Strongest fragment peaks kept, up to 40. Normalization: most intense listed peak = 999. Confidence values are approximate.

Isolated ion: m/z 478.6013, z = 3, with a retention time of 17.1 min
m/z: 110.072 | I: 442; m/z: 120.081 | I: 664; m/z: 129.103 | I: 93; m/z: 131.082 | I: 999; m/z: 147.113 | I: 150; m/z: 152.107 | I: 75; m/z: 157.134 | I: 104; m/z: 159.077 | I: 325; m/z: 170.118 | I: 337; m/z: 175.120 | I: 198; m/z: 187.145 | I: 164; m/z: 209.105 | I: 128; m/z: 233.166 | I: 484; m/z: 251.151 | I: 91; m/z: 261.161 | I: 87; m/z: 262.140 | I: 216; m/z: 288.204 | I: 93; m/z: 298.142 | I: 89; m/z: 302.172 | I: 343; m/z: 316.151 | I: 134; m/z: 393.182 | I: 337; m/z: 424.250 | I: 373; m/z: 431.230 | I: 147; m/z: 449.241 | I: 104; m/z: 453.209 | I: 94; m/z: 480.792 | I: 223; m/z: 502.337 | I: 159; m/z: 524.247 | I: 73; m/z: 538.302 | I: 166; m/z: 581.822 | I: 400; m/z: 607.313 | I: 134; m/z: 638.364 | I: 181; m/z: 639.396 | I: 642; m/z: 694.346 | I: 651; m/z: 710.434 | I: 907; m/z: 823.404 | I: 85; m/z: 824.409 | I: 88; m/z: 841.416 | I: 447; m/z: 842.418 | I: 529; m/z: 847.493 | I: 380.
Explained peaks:
y1+ +R 175.120
y2+ +L 288.204
y3+ +K[hydroxyisobutyryl] 502.337
y4+ +H 639.396
y5+ +A 710.434
y6+ +H 847.493
y6++ 424.250
y7++ +L 480.792
y8++ +D 538.302
y9++ +S 581.822
y10++ +L 638.364
b2+ +SA 159.077
a2+ 131.082
internal-HA 209.105
internal-LH 251.151
internal-LSD-H2O 298.142
internal-LSD 316.151
internal-SDLH 453.209
immonium H 110.072
Peptide matches:
- SALSDLHAHK[hydroxyisobutyryl]LR (confidence 90%)
Modifications: hydroxyisobutyrylation on K10 | Share of listed intensity explained: 53% | Cleavages seen: 10 of 11 | Precursor neutral mass: 1432.782 Da | Residues whose order the peaks leave open: S1-A2

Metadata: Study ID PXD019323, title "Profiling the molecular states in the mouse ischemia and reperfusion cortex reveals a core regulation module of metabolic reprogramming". The sample was sourced from Mus musculus. The digesting enzyme was trypsin. The instrument was Q Exactive Plus, and the fragmentation method was HCD.